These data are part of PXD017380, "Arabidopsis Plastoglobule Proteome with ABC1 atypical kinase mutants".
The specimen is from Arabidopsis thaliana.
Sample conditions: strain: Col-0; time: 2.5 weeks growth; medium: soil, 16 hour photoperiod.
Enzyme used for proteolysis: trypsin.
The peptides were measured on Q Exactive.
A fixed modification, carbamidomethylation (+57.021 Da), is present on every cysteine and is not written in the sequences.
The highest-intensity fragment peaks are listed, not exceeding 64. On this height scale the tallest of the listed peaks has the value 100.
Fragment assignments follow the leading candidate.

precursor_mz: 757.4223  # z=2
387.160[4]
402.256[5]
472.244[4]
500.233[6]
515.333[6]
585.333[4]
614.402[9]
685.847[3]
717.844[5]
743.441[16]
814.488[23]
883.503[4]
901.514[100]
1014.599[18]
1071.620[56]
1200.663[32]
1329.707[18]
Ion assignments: [(901.51, "y(8)"), (1071.62, "y(10)"), (1200.66, "y(11)"), (814.49, "y(7)"), (1014.60, "y(9)"), (1329.71, "y(12)"), (743.44, "y(6)"), (614.40, "y(5)"), (515.33, "y(4)"), (500.23, "b(5)"), (883.50, "y(8)-H2O"), (472.24, "a(5)")]
Peptide matches:
  LAEEGISAEVINLR 90%
Modifications: none
Calculated monoisotopic mass: 1512.8148 Da
Precursor mass error: +10.1 ppm
Explained intensity: 94%
Bonds covered: 9 of 13
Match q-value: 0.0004
Measured neutral mass: 1512.830 Da